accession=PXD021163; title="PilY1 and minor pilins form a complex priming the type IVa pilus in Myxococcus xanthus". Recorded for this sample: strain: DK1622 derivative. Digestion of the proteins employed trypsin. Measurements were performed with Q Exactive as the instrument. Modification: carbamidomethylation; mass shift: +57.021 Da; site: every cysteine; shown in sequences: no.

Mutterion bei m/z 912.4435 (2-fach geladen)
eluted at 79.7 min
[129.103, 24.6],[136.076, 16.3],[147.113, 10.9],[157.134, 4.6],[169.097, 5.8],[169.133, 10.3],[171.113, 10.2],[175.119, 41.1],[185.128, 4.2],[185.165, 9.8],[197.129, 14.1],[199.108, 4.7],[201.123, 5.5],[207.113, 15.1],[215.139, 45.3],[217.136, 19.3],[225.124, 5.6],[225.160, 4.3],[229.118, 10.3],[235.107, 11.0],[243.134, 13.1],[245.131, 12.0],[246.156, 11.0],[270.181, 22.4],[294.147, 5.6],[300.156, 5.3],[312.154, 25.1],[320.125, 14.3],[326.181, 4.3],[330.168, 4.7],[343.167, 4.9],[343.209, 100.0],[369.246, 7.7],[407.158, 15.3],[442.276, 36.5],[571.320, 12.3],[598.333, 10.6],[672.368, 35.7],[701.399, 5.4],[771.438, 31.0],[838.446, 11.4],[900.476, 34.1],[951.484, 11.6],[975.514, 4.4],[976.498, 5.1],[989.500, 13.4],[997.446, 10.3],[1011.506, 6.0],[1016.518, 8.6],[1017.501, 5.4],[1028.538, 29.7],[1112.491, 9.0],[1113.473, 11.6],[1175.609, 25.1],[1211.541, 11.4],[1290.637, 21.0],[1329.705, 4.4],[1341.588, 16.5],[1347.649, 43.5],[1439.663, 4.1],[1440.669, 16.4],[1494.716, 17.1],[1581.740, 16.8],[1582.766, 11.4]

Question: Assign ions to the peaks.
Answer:
ion	m/z
y1 +R	175.119
y2 +A	246.156
y3 +P	343.209
y4 +V	442.276
y5 +E	571.320
y6 +T	672.368
y7 +V	771.438
y8 +E	900.476
y9 +Q	1028.538
y10 +F	1175.609
y11 +D	1290.637
y12 +G	1347.649
y13 +F	1494.716
y14 +S	1581.740
b2 +EI	243.134
b3 +S	330.168
y3-NH3	326.181
y9-NH3	1011.506
b2-H2O	225.124
b3-H2O	312.154
a2	215.139
int. PA	169.097
int. VP-CO	169.133
int. VP	197.129
int. IS	201.123
int. SF-CO	207.113
int. EV	229.118
int. SF	235.107
int. FGD	320.125
int. SFGD	407.158

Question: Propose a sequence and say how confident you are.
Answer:
* EISFGDFQEVTEVPAR	very high, 99%